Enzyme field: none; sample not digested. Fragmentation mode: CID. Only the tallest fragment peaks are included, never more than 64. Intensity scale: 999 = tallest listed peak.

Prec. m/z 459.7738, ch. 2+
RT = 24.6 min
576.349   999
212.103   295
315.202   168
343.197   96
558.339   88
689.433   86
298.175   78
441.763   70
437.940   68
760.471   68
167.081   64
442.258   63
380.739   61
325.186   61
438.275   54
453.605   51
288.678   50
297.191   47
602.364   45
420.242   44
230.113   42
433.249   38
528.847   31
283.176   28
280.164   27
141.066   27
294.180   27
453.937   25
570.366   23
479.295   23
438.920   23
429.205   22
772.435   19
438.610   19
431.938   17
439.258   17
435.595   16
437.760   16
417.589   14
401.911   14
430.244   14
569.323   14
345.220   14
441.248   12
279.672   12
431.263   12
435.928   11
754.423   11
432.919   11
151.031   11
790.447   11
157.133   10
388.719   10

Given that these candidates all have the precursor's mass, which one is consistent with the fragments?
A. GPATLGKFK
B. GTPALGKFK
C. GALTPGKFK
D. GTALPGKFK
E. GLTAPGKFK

Answer: D

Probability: 99%
Fragment ions:
- 141.066: b2-H2O
- 212.103: b3-H2O
- 230.113: b3
- 280.164: y5-NH3 2+
- 283.176: internal PGK
- 288.678: y5 2+
- 294.180: y2
- 315.202: a4
- 325.186: b4-H2O
- 343.197: b4
- 345.220: y6 2+
- 380.739: y7 2+
- 430.244: internal PGKF
- 431.263: y8 2+
- 479.295: y4
- 576.349: y5
- 689.433: y6
- 754.423: b8-H2O
- 760.471: y7
- 772.435: b8